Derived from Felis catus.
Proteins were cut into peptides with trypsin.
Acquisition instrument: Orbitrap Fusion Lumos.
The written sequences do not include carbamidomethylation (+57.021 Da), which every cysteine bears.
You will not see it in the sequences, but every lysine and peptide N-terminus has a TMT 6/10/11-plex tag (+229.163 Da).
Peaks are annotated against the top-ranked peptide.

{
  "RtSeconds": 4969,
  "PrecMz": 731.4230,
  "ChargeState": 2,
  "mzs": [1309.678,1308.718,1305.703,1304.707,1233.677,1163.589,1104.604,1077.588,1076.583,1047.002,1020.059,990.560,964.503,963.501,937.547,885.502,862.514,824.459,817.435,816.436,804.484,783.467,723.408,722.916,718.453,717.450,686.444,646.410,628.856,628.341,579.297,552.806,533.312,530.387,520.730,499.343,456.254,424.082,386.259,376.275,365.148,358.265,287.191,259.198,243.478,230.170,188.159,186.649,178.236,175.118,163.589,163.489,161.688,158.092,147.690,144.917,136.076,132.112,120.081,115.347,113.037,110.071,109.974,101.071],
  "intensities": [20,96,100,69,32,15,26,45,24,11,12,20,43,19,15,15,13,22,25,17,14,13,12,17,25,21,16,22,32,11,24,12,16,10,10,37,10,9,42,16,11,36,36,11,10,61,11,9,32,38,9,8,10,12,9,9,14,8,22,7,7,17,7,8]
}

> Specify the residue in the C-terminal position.
Arginine (R).

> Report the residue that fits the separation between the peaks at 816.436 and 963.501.
A residue mass of 147.068, that of phenylalanine (F), matches the observed gap of 147.065.

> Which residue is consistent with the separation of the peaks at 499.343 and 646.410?
The interval measures 147.067 and matches phenylalanine (F), residue mass 147.068.

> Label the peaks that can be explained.
101.071 → Imm-Q
120.081 → Imm-F
158.092 → y1-NH3
175.118 → y1
230.170 → whole tag
259.198 → a1
287.191 → b1
358.265 → a2
386.259 → b2
456.254 → y4-NH3
499.343 → b3
646.410 → b4
717.450 → b5
722.916 → parent-NH3(2+)
804.484 → b6
816.436 → y8
963.501 → y9
1076.583 → y10

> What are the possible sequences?
GVLFASGQNLAR (confident)

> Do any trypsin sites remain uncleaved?
None were missed.